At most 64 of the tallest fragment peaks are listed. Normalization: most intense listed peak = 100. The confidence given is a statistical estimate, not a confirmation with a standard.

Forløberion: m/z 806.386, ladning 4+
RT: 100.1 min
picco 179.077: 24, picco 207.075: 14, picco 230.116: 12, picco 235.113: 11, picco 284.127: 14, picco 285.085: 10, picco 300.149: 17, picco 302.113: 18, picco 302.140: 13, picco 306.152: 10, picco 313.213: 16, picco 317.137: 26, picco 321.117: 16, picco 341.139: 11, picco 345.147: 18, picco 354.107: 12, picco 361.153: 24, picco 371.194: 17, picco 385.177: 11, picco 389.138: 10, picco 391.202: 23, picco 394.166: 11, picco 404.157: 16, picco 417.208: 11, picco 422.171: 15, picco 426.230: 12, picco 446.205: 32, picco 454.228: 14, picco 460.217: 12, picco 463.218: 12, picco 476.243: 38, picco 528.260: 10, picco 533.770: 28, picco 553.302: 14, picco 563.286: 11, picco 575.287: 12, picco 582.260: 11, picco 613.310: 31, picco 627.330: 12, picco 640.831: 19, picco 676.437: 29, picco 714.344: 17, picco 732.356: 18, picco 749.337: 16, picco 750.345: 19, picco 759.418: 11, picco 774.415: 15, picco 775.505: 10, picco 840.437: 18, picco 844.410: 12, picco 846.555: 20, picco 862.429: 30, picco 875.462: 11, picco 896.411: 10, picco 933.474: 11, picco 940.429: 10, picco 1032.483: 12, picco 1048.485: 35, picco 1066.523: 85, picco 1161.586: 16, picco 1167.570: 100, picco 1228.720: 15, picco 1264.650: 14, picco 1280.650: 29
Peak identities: 230.12 = b2; 302.11 = internal-WD; 371.19 = internal-GEIA; 446.21 = b4-H2O; 454.23 = internal-PENI; 463.22 = internal-ADLY; 476.24 = y4; 533.77 = y9 2+; 563.29 = b5; 575.29 = y10-H2O 2+; 613.31 = y5; 640.83 = y11 2+; 749.34 = b7; 840.44 = y7; 844.41 = b8-H2O; 862.43 = b8; 933.47 = b9; 1048.49 = b10; 1066.52 = y9; 1161.59 = b11; 1167.57 = y10; 1280.65 = y11
ID: TQSFVGEIADLYMWDSVLTPENIHSVDR
Confidence: probable
Formula: C143H216N36O47S | Share of listed intensity explained: 49% | Observed mass: 3221.515 Da

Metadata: The sample under study is from Rattus norvegicus. Experimental condition: strain: Sprague-Dawley; material: liver tissue. Peptides were produced with trypsin as the protease. Instrument = impact II.